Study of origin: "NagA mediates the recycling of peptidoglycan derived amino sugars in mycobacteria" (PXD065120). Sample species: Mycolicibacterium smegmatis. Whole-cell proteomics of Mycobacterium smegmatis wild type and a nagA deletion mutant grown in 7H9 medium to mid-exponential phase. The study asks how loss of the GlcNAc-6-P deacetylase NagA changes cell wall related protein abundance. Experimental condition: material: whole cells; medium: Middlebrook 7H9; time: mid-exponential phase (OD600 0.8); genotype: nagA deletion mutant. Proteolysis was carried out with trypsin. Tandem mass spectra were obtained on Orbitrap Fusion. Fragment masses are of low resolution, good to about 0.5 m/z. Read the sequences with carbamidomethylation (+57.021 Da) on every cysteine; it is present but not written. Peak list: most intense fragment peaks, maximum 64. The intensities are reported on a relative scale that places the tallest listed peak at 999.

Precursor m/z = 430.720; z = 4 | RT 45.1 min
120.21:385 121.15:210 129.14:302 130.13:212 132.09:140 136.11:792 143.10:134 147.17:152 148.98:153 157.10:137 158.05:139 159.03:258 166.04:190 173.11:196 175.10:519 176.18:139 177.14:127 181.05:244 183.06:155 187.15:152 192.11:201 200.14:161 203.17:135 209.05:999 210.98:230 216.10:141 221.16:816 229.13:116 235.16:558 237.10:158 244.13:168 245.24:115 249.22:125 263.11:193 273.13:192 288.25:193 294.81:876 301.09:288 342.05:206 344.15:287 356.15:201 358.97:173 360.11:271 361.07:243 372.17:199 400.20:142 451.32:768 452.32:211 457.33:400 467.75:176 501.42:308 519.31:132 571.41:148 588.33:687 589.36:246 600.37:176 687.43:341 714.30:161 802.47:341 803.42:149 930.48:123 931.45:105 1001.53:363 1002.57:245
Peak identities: 175.10 [y1], 288.25 [y2], 451.32 [y3], 588.33 [y4], 294.81 [y4++], 687.43 [y5], 802.47 [y6], 930.48 [y7], 1001.53 [y8], 501.42 [y8++], 249.22 [b2], 457.33 [b4], 229.13 [b4++], 157.10 [y1-H2O], 221.16 [a2], 120.21 [imm(F)], 136.11 [imm(Y)], 452.32 [y3 iso1], 589.36 [y4 iso1], 803.42 [y6 iso1], 1002.57 [y8 iso1]
Match: TFAHYVAQDVHYLR
Match confidence: firm
Calculated mass: 1718.8529 Da | Backbone bonds with an ion: 10 of 13 | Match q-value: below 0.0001 | Precursor neutral mass: 1718.851 Da